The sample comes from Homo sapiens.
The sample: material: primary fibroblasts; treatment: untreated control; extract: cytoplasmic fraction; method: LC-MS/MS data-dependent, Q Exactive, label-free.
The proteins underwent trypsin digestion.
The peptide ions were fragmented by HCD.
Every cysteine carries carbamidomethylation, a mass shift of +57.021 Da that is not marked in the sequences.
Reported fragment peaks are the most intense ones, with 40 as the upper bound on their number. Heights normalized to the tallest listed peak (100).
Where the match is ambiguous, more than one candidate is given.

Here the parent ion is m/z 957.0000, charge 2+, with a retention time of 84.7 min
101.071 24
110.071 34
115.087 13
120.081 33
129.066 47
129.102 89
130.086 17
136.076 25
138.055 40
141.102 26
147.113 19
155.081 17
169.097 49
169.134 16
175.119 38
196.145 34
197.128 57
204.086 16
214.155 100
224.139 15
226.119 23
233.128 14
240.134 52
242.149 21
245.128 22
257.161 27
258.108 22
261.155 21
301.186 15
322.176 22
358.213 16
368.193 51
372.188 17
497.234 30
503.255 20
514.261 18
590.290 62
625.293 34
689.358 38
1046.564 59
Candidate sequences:
#1 QIPAAQEQPFIVSNQNK via the M+1 peak (confidence 0.90)
Mods: none
Elemental formula: C84H134N24O27
Calculated mass: 1910.9850 Da
Cleavages seen: 7 of 16
Source protein: Integrin alpha-2 (ITGA2, P17301)
Protein's organism: Homo sapiens
Measured neutral mass: 1911.985 Da (M+1 peak)
Stretches of unproven order: Q1-I2, P3-Q8, P9-I11, N14-Q15
Annotated peaks: 101.071 -> a1, 120.081 -> imm(F), 129.102 -> y1-H2O, 130.086 -> y1-NH3, 147.113 -> y1, 214.155 -> a2, 224.139 -> b2-H2O, 240.134 -> int. PAA, 242.149 -> b2, 261.155 -> y2, 322.176 -> b3-NH3, 358.213 -> int. PFI, 368.193 -> int. PAAQ, 372.188 -> y3-NH3, 497.234 -> int. PAAQE, 503.255 -> y4, 590.290 -> y5, 625.293 -> int. PAAQEQ, 689.358 -> y6, 1046.564 -> y9